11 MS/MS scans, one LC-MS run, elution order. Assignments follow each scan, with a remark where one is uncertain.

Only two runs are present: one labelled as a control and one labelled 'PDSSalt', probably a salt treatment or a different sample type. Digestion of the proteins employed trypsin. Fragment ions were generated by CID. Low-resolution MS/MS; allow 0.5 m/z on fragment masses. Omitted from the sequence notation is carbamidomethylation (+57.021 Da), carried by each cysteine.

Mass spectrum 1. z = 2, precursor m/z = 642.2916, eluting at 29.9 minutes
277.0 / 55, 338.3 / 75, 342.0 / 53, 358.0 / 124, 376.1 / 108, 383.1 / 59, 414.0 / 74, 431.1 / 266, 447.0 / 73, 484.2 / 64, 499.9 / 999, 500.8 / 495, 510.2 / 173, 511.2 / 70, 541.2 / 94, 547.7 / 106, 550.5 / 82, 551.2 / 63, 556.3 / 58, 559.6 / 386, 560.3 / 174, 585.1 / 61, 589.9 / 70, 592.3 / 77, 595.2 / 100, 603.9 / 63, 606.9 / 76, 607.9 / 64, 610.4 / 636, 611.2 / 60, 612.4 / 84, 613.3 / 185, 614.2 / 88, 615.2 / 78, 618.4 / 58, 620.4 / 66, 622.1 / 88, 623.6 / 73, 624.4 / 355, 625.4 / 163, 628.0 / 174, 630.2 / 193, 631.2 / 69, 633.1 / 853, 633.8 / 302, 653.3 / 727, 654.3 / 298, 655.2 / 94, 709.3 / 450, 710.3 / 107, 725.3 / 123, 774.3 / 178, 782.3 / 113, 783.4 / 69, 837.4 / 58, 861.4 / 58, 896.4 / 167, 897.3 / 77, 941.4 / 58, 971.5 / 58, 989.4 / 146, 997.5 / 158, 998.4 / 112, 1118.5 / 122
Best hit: VGETNEPSMYR as its M+1 isotope [0.99]
Mods: none; Elemental formula: C53H83N15O20S; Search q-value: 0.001
Ions assigned: y2 338.3, b5-NH3 484.2, y4 556.3, y10++ 592.3, b6 630.2, b6 M+1 631.2, p-H2O++ 633.1, y5 653.3, y5 M+1 654.3, b7-H2O 709.3, y6 782.3, y6 M+1 783.4, y7 896.4, y7 M+1 897.3, y8 997.5, y8 M+1 998.4

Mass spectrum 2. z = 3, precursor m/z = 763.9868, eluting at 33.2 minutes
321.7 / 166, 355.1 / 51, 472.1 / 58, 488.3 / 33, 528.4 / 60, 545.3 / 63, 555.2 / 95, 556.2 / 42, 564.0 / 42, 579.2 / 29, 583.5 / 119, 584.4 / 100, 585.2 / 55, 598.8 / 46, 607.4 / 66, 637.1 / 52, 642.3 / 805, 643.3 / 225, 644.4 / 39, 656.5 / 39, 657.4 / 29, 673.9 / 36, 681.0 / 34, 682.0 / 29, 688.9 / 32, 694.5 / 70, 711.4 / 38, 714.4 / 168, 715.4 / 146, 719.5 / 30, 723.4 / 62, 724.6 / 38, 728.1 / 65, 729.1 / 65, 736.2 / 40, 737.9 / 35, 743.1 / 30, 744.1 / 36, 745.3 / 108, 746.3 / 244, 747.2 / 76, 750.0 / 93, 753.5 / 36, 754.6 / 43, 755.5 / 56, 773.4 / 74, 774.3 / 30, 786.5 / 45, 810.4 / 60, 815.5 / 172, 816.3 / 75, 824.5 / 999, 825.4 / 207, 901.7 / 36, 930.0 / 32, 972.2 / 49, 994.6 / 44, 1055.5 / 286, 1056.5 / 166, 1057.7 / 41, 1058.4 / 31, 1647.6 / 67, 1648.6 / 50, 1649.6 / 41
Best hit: AHAAAQEAYDEDDEMPGGGAQR as its M+1 isotope [0.99]
Mods: none; Elemental formula: C92H137N29O38S; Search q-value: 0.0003
Ions assigned: y7++ 321.7, y5 488.3, y6 545.3, b11++ 579.2, y7 642.3, y7 M+1 643.3, y13++ 688.9, b13++ 694.5, b14-H2O++ 750.0, y8 773.4, y8 M+1 774.3, b15-H2O++ 815.5, b15++ 824.5, b18++ 930.0, b15 1647.6, b15 M+1 1648.6

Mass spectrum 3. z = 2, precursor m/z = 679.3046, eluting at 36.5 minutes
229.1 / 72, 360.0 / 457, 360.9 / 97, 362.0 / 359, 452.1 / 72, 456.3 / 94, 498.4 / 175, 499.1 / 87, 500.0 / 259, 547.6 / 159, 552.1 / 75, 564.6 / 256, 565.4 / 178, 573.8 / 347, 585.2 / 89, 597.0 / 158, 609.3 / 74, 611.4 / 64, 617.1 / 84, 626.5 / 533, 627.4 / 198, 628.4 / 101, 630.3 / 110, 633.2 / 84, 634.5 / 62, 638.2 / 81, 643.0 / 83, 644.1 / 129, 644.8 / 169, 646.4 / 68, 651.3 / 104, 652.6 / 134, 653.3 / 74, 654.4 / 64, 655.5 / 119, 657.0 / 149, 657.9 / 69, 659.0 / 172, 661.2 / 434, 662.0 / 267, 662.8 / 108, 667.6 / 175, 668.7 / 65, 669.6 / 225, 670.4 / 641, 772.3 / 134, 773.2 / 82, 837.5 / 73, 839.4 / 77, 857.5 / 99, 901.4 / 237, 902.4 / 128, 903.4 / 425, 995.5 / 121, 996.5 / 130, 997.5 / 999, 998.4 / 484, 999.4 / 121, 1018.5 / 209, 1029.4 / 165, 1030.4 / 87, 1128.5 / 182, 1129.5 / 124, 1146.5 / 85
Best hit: VEVQEYDMSEK as its M+1 isotope [0.70]; none of these [0.30]
Ions assigned: b2 229.1, b4 456.3, b5 585.2, y5 609.3, p-H2O++ 669.6, y6 772.3, y6 M+1 773.2, y7 901.4, y7 M+1 902.4, y8 1029.4, y8 M+1 1030.4, y9 1128.5, y9 M+1 1129.5

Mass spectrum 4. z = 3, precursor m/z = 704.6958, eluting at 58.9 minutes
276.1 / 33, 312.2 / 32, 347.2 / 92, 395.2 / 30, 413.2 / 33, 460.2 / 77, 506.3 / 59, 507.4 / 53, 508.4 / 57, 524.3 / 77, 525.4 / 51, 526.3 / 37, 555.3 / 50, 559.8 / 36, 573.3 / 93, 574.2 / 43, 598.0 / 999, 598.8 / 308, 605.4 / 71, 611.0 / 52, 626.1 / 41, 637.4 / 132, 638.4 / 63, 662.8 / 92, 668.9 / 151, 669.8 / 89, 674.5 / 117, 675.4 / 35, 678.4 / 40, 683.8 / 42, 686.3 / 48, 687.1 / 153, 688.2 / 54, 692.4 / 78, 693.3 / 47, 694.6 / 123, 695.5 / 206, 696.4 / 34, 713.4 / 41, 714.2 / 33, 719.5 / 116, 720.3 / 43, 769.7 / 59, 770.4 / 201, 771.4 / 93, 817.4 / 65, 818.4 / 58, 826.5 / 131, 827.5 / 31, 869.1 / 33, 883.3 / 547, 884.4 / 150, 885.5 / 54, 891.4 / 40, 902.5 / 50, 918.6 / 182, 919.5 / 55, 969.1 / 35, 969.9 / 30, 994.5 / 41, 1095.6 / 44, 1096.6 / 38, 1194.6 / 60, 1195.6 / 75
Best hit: AHAVCGPVVSCADITLLATR as its M+1 isotope [0.99]
Mods: only the fixed ones; Elemental formula: C89H151N27O28S2; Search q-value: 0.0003
Ions assigned: y2 276.1, y3 347.2, y4 460.2, y5 573.3, y5 M+1 574.2, b12++ 605.4, y11++ 611.0, b13++ 662.8, y6 674.5, y6 M+1 675.4, b14++ 719.5, b15++ or y7-NH3 770.4, b16++ 826.5, b17++ 883.3, b9 891.4, y8 902.5, b18++ 918.6, b19++ 969.1

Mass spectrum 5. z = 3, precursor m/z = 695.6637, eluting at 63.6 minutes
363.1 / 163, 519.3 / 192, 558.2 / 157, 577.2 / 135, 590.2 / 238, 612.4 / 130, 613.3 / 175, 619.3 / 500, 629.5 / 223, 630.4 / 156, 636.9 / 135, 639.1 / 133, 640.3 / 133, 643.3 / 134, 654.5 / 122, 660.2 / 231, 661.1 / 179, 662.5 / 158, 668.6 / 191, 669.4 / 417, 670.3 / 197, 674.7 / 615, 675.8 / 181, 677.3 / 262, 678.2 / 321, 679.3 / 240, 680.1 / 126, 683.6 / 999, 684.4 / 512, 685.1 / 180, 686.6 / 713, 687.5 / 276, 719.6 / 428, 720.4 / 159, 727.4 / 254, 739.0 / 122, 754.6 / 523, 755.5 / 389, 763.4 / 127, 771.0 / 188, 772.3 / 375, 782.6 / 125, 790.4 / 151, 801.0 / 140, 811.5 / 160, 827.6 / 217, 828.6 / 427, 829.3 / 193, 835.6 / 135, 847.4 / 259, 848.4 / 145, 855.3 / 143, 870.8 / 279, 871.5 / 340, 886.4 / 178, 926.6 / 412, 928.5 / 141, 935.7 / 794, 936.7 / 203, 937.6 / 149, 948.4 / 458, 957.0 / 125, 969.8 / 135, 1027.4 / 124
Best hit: IANLFDEETPQVYTACGR as its M+1 isotope [0.30]; none of these [0.70]
Ions assigned: y6 727.4, y13++ 763.4, b14++ 811.5

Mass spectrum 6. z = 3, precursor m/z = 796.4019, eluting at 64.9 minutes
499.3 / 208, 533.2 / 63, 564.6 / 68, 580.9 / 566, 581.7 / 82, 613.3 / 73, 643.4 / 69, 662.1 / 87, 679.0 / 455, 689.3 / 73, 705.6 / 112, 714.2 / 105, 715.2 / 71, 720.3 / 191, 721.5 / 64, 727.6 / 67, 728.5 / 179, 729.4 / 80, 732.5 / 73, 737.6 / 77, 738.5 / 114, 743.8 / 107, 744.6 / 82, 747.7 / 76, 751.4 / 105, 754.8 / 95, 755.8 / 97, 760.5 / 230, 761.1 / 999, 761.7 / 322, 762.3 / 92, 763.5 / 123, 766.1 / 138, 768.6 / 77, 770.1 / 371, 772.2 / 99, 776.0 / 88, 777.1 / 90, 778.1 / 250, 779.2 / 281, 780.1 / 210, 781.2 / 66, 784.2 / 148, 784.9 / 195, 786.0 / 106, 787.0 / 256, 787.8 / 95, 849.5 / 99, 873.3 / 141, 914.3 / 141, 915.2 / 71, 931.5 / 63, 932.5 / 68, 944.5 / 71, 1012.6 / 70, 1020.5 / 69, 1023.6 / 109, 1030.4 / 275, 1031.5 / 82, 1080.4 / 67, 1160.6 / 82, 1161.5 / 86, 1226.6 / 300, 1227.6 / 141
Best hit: STGTNVEIEVPVPYDATNPNIR as its M+1 isotope [0.90]
Mods: none; Elemental formula: C103H164N28O37; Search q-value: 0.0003
Ions assigned: y4 499.3, b11++ 564.6, y10++ 580.9, y5 613.3, y12++ 679.0, b7 689.3, y13++ 728.5, b14++ 743.8, y15++ 849.5, y16++ or b9-NH3 914.3, b9 931.5, b18++ 944.5, b10-H2O 1012.6, y18++ 1020.5, b10 1030.4, b10 M+1 1031.5, y10 1160.6, b12 1226.6, b12 M+1 1227.6

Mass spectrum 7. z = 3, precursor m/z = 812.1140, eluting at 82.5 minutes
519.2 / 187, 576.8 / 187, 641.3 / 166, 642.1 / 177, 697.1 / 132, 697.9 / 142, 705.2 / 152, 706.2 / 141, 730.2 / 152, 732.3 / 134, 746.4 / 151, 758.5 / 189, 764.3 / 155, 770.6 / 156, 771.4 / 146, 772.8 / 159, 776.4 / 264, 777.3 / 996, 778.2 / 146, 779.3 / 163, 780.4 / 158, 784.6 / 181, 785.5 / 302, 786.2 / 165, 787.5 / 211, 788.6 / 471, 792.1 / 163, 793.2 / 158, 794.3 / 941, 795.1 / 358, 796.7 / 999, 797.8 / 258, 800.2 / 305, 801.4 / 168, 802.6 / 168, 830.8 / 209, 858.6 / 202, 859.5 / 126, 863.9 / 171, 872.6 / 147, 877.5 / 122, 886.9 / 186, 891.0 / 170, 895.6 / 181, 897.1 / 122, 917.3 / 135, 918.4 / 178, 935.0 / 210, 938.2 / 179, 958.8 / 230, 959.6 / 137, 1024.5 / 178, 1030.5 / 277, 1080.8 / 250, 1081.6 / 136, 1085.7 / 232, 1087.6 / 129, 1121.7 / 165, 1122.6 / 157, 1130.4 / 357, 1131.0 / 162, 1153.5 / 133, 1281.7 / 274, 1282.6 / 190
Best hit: AHEAINQLFQPVNLTLEQLVR as its M+1 isotope [0.99]
Mods: none; Elemental formula: C109H177N31O32; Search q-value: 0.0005
Ions assigned: b10++ 576.8, b7-H2O 746.4, b7 764.3, y13++ 779.3, b14++ 788.6, y7 858.6, b8 877.5, b16++ 895.6, b9 1024.5, b19++ 1080.8, y9 1085.7, b20++ 1130.4, y11 1281.7, y11 M+1 1282.6

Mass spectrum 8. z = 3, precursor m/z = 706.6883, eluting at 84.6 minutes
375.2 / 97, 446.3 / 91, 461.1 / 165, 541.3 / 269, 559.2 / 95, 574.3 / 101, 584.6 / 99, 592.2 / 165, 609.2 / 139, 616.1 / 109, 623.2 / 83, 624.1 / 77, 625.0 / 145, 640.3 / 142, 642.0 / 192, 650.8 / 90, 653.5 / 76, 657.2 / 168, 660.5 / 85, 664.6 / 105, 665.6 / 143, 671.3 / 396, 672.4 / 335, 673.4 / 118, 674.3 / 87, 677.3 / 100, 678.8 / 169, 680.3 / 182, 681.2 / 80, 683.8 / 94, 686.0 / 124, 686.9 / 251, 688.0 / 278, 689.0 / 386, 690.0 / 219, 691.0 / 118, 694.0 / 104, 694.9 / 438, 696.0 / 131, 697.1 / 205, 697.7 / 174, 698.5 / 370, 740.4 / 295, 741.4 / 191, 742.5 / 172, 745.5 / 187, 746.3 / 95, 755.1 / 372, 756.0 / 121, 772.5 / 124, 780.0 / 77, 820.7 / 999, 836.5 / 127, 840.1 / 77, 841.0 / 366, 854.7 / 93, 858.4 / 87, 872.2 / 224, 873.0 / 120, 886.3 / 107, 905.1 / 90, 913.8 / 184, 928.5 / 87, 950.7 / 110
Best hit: MNAEGAALQGSGWVWLALDK as its M+1 isotope [0.85]; none of these [0.15]
Mods: none; Elemental formula: C95H145N25O28S; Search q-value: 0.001
Ions assigned: y3 375.2, y4 or b4 446.3, y5 559.2, b6 574.3, y12++ 680.3, b14++ 686.9, y6 745.5, y6 M+1 746.3, y14++ 772.5, b15++ 780.0, y16++ or b16++ 836.5, b17++ 872.2, b9 886.3, b18++ 928.5

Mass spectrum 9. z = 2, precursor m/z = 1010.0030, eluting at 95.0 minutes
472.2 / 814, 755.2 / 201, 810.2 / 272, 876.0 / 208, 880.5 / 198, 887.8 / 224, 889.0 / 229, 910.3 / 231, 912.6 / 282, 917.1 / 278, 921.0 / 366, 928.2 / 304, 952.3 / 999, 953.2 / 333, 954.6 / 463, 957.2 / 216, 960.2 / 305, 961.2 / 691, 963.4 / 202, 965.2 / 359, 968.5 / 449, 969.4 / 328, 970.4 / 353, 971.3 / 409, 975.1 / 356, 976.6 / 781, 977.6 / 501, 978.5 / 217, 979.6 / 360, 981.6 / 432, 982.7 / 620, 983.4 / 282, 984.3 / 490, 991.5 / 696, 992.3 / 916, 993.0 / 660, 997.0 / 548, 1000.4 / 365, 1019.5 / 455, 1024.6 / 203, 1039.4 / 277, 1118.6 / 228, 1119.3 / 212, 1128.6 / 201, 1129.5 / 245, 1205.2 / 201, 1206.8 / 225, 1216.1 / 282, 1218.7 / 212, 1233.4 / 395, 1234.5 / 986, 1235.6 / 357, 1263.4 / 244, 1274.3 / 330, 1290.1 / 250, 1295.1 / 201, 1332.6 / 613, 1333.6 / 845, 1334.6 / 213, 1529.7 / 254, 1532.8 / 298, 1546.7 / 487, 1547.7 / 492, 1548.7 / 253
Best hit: EDGLASIVDVM[Oxidation]ASELPVEK as its M+1 isotope [0.90]
Mods: oxidation on M11; Elemental formula: C86H144N20O33S; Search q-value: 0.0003
Ions assigned: y4 472.2, p-H2O++ 1000.4, y9 1019.5, y10 1118.6, y11 1233.4, y12 1332.6, y14 1532.8, b15 1546.7, b15 M+1 1547.7

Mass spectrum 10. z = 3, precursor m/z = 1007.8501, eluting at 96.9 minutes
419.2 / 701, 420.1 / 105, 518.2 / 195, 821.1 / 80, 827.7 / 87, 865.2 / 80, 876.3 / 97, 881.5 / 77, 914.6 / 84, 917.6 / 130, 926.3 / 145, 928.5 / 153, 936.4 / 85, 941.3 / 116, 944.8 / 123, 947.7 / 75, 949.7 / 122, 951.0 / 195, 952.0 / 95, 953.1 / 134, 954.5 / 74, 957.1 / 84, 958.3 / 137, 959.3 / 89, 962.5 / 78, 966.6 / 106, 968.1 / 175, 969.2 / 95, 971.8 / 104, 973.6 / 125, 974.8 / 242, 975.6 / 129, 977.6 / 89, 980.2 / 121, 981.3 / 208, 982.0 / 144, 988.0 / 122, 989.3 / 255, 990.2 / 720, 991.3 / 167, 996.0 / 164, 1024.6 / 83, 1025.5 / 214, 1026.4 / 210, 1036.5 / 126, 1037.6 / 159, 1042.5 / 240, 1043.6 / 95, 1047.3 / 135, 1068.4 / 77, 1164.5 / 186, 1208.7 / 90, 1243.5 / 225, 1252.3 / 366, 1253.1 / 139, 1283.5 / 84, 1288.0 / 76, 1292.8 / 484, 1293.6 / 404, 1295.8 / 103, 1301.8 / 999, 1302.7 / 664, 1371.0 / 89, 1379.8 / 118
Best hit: SLLVWDLTNPVQSLGDGTVGTDYAVPFR as its M+1 isotope [0.90]
Mods: none; Elemental formula: C137H210N34O43; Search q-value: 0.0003
Ions assigned: y3 419.2, y3 M+1 420.1, y4 518.2, b8 928.5, y18++ 941.3, y19++ 990.2, b9-H2O 1024.6, y9 or b9-NH3 1025.5, b9 1042.5, b9 M+1 1043.6, y20++ 1047.3, b21-H2O++ 1068.4, b24++ 1252.3, b25-H2O++ 1292.8, b25++ 1301.8

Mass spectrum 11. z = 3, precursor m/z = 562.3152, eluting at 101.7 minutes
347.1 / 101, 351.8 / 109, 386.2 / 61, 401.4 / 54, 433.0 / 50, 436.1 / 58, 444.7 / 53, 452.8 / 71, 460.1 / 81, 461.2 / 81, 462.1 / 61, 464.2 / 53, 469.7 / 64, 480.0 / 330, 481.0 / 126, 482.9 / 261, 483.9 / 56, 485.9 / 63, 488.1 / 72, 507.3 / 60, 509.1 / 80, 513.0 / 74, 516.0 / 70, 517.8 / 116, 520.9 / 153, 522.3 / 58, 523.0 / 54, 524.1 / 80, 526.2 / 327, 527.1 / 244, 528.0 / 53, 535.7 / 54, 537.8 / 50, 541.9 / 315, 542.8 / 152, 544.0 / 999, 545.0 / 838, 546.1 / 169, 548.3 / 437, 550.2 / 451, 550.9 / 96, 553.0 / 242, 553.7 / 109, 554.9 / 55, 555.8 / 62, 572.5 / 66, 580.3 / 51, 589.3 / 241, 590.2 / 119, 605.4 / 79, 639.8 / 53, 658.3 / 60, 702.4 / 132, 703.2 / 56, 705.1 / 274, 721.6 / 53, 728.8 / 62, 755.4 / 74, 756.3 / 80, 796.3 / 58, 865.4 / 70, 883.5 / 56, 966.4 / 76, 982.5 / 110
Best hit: TPLEELLSVIQNATR as its M+1 isotope [0.90]
Mods: none; Elemental formula: C73H126N20O25; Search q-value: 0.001
Ions assigned: y3 347.1, y6++ 351.8, y7++ 401.4, y8++ 444.7, y4 461.2, b9-H2O++ 482.9, b10++ 548.3, y5 589.3, y5 M+1 590.2, y6 702.4, y6 M+1 703.2, b13++ 705.1, b7 796.3, b8 883.5, b9 982.5